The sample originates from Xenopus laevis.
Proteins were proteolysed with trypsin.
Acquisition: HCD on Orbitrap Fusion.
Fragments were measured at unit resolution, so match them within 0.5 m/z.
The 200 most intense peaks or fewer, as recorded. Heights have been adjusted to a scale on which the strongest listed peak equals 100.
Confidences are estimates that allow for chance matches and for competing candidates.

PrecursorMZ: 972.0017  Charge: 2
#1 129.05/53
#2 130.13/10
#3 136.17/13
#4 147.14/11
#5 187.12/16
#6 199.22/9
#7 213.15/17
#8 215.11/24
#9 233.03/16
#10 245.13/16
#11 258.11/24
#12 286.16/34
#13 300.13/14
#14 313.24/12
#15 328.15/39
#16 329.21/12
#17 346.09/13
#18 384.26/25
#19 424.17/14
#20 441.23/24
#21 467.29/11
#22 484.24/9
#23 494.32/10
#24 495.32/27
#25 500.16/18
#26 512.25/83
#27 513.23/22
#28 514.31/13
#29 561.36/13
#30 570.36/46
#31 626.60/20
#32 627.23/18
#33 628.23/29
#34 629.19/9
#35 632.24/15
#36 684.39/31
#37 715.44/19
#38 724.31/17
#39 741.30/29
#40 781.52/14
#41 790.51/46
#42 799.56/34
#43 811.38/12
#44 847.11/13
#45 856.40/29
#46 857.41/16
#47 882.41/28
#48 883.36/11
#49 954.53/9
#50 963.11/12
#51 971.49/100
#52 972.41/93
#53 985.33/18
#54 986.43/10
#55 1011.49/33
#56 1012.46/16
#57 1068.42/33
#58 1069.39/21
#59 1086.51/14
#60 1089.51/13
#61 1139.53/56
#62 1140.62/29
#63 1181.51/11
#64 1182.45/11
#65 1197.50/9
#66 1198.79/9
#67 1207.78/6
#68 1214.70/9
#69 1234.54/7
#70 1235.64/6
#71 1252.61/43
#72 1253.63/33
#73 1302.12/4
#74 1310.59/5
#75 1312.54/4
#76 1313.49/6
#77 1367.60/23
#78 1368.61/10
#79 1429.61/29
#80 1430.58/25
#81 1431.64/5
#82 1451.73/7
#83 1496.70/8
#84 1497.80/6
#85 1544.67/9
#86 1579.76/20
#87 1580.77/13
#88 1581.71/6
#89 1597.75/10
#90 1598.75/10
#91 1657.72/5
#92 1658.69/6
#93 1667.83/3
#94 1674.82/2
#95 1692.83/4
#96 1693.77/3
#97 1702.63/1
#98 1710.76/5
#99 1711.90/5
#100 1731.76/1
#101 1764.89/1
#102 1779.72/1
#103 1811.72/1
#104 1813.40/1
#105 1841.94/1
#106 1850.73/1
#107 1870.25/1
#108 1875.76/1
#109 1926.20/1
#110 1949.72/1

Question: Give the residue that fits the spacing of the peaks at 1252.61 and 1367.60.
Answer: They sit 114.99 apart, and that matches aspartate (D) (residue mass 115.03).

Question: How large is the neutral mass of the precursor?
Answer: From (m/z − 1.00728) × 2 we get 1941.989 Da.

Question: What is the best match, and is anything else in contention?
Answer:
1. KIAAQPDSAEQIDETILT (prob. 99%)

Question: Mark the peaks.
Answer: y2-H2O = 215.11 | y2 = 233.03 | b3 = 313.24 | y3-H2O = 328.15 | y3 = 346.09 | b4 = 384.26 | a5 = 484.24 | b5-H2O = 494.32 | b5-NH3 = 495.32 | b5 = 512.25 | b5 13C = 513.23 | b11 2+ = 570.36 | b13 2+ = 684.39 | b7 = 724.31 | b15 2+ = 799.56 | b8 = 811.38 | b16 2+ = 856.40 | b9 = 882.41 | b9 13C = 883.36 | precursor-H2O 2+ = 963.11 | b10 = 1011.49 | b10 13C = 1012.46 | b11 = 1139.53 | b11 13C = 1140.62 | b12-H2O = 1234.54 | b12 = 1252.61 | b12 13C = 1253.63 | b13 = 1367.60 | b13 13C = 1368.61 | b14 = 1496.70 | b14 13C = 1497.80 | b15-H2O = 1579.76 | b15-H2O 13C = 1580.77 | b15 = 1597.75 | b15 13C = 1598.75 | b16-H2O = 1692.83 | b16 = 1710.76 | b16 13C = 1711.90